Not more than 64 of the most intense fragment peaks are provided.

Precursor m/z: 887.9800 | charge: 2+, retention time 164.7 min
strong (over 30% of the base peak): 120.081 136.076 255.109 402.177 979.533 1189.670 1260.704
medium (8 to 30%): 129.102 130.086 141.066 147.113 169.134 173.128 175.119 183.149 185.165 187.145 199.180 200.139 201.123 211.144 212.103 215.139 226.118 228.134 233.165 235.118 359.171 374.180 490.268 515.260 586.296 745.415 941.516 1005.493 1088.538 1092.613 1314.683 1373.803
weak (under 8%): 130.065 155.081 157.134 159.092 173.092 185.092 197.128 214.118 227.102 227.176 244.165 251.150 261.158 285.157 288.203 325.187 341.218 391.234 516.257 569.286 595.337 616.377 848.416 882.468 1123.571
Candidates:
* (carb)-PNFLAPLPHEVTQLR [99%]
Formula: C81H127N23O22 | Theoretical neutral mass: 1773.9526 Da | Precursor mass error: -4.0 ppm | Explained intensity: 64% | Bonds covered: 12 of 14 | Organism: Homo sapiens | Observed mass: 1773.945 Da
What each peak is: y1 +R 175.119, y2 +L 288.203, y5 +VTQ 616.377, y6 +E 745.415, y7 +H 882.468, y8 +P 979.533, y8(2+) 490.268, y9 +L 1092.613, y10 +P 1189.670, y10(2+) 595.337, y11 +A 1260.704, y12 +L 1373.803, b1 +(carb)-P 141.066, b2 +N 255.109, b3 +F 402.177, b4 +L 515.260, b5 +A 586.296, a3 374.180, internal-VT-CO 173.128, internal-PL-CO 183.149, internal-VT 201.123, internal-PL 211.144, internal-FL-CO 233.165, internal-PH 235.118, internal-FL 261.158, F immonium 120.081

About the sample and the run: The sample derives from Homo sapiens. Experimental condition: run type: fraction series; strain: HEK293; material: cells; dose: 250 µg peptide; fraction: 04. Peptides were produced with trypsin as the protease. Precursor fragmentation: HCD.